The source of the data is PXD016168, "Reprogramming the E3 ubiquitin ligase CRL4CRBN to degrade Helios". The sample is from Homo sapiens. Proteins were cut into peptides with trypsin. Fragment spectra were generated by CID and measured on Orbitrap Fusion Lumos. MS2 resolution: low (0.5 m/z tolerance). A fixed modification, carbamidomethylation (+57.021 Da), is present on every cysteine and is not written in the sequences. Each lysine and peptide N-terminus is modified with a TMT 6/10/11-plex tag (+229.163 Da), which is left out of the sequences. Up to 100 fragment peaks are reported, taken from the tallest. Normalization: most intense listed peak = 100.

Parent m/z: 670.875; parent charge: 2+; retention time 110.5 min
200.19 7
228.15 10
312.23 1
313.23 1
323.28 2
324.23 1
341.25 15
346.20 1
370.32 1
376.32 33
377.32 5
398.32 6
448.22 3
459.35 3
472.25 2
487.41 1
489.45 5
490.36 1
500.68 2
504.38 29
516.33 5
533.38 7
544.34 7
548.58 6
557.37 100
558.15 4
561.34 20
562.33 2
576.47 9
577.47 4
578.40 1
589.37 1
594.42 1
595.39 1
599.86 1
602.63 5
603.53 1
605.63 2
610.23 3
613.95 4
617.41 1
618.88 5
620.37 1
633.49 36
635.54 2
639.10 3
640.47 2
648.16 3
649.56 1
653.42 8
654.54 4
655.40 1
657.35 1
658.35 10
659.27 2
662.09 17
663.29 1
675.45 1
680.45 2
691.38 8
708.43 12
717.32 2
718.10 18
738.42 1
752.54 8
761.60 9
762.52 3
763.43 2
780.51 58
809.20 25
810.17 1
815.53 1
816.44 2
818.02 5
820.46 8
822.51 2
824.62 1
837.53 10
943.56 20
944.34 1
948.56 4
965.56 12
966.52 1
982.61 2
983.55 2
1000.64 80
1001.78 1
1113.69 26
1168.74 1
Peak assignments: 376.32 (y1), 504.38 (y2), 561.34 (y3), 377.32 (b1), 448.22 (b2), 576.47 (b3), 780.51 (b5), 837.53 (b6), 965.56 (b7), 544.34 (y3-NH3), 820.46 (b6-NH3), 948.56 (b7-NH3), 752.54 (a5), 662.09 (precursor-H2O++), 562.33 (y3 isotope), 577.47 (b3 isotope), 966.52 (b7 isotope)
First choice: M[Oxidation]AQFGGQK
Confidence: very likely, 90%
Alternative assignments: M[Oxidation]AQGFGQK, long shot, 10%
These differ by one swap of neighbours.
PTMs: oxidation on M1 | Monoisotopic mass: 1339.7324 Da | Intensity explained: 31% | Protein match: Cell division cycle and apoptosis regulator protein 1 (CCAR1, Q8IX12) | Protein positions: 1-8 | Taxon: Homo sapiens | Observed mass: 1339.735 Da | Residues the ladder does not order: F4-G5